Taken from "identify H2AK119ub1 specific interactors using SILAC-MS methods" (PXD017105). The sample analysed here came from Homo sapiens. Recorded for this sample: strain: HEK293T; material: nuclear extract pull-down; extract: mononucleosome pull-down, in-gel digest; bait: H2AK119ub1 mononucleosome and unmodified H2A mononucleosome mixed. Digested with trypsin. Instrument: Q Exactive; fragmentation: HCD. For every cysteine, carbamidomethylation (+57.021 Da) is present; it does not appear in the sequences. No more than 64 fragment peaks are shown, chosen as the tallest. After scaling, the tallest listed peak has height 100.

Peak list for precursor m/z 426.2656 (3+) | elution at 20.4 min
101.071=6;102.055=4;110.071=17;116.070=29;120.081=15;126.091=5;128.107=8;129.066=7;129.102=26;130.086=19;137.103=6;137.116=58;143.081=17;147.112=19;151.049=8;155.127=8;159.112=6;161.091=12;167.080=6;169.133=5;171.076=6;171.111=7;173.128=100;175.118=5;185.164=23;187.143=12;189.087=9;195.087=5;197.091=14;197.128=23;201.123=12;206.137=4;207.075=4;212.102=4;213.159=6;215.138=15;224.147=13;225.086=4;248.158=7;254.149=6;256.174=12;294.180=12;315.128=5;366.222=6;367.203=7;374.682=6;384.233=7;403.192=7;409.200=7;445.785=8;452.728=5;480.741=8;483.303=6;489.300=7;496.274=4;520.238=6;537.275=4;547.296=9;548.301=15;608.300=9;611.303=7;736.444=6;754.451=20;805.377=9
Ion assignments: 155.13 = y1 +K[Label:13C(6)15N(2)], 256.17 = y2 +T, 384.23 = y3 +Q, 483.30 = y4 +V, 754.45 = y7 +GTL, 445.79 = y8^2 +K[Label:13C(6)15N(2)], 489.30 = y9^2 +S, 201.12 = b2 +SL, 137.12 = y1-18, 366.22 = y3-18, 367.20 = y3-17, 736.44 = y7-18, 173.13 = a2, 101.07 = immonium Q
Suggested sequence: SLVSK[Label:13C(6)15N(2)]GTLVQTK[Label:13C(6)15N(2)] - high
PTMs: a heavy SILAC label on K5 and a heavy SILAC label on K12
Formula: C43[13C]12H101N11[15N]4O18
Theoretical neutral mass: 1275.7733 Da
Precursor error: +1.3 ppm
Stretches of unproven order: S1-L2, G6-L8